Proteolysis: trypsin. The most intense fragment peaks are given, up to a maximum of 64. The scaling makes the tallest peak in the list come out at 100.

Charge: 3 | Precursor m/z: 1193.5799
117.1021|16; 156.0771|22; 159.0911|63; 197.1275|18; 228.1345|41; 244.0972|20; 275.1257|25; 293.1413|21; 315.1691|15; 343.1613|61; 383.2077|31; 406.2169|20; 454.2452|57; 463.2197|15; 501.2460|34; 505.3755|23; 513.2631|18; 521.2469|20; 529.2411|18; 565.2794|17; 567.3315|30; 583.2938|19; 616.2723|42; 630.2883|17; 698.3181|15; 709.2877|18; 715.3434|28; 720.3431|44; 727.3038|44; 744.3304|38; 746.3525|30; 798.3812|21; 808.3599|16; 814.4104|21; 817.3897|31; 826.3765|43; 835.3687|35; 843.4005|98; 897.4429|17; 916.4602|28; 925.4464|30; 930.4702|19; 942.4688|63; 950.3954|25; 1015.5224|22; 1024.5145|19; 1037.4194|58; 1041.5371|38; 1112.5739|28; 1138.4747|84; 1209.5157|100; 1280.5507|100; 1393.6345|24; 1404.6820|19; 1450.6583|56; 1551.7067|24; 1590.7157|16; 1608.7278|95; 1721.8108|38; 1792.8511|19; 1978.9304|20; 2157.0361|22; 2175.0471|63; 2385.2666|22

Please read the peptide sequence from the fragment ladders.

Precursor record: m/z 1193.5799 | charge 3+ | neutral mass 3577.718 Da.

y ladder, starting at 19.018 for water plus a proton, read from the C-terminus:
y1 156.0771: +137.0593 = H
y3 406.2169: +250.1398 = a gap consistent with H + L/I
y4 521.2469: +115.0300 = D
y6 720.3431: +199.0962 = a gap consistent with A + Q
y7 835.3687: +115.0256 = D
y8 950.3954: +115.0267 = D
y9 1037.4194: +87.0240 = S
y10 1138.4747: +101.0553 = T
y11 1209.5157: +71.0410 = A
y12 1280.5507: +71.0350 = A
y13 1393.6345: +113.0838 = L/I
y14 1450.6583: +57.0238 = G
y15 1551.7067: +101.0484 = T
y16 1608.7278: +57.0211 = G
y17 1721.8108: +113.0830 = L/I
y18 1792.8511: +71.0403 = A
y19 1978.9304: +186.0793 = W
y21 2175.0471: +196.1167 = a gap consistent with P + V
Delta (MH+ - last y): 1403.68 = unidentified residues

b series, read from the N-terminus, starting from a proton (1.007):
b2 228.1345: +227.1272 = a gap consistent with A + R, or L/I + N, or Q + V
b3 343.1613: +115.0268 = D
b4 529.2411: +186.0798 = W
b5 630.2883: +101.0472 = T
b6 744.3304: +114.0421 = N
b7 843.4005: +99.0701 = V
b8 942.4688: +99.0683 = V
b9 1041.5371: +99.0683 = V
b10 1112.5739: +71.0368 = A
b12 1404.6820: +292.1081 = a gap consistent with E + Y

Partial sequence: <227.1272>DWTNVVVA<292.1081><196.1167>WALGTGLAATSDD<199.0962>D<250.1398>H. L is written for L/I.

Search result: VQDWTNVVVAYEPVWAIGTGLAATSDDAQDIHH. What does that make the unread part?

VQ accounts for the 227.1272 gap (calc. 227.127).
YE accounts for the 292.1081 gap (calc. 292.106).
PV accounts for the 196.1167 gap (calc. 196.121).
AQ accounts for the 199.0962 gap (calc. 199.096).
IH accounts for the 250.1398 gap (calc. 250.143).
The whole peptide comes to 3577.711 Da, against 3577.718 measured.

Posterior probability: 0.99
Peak annotations: 1280.5507: y12 | 1209.5157: y11 | 843.4005: b7 | 1608.7278: y16 | 1138.4747: y10 | 159.0911: imm W | 2175.0471: y21 | 942.4688: b8 | 343.1613: b3 | 1037.4194: y9 | 454.2452: internal-PVWA | 1450.6583: y14 | 720.3431: y6 | 727.3038: b6-NH3 | 826.3765: b7-NH3 | 228.1345: b2 | 1721.8108: y17 | 1041.5371: b9 | 744.3304: b6 | 835.3687: y7 | 501.2460: a4 | 383.2077: internal-PVW | 925.4464: b8-NH3 | 567.3315: internal-PVWAI | 1112.5739: b10 | 275.1257: y2-H2O | 950.3954: y8 | 1393.6345: y13 | 1551.7067: y15 | 2157.0361: y21-H2O | 156.0771: y1 | 521.2469: y4 | 406.2169: y3 | 1978.9304: y19 | 1792.8511: y18 | 1404.6820: b12 | 1024.5145: b9-NH3 | 197.1275: internal-PV | 529.2411: b4 | 630.2883: b5 | 1590.7157: y16-H2O | 463.2197: internal-VAYE | 315.1691: a3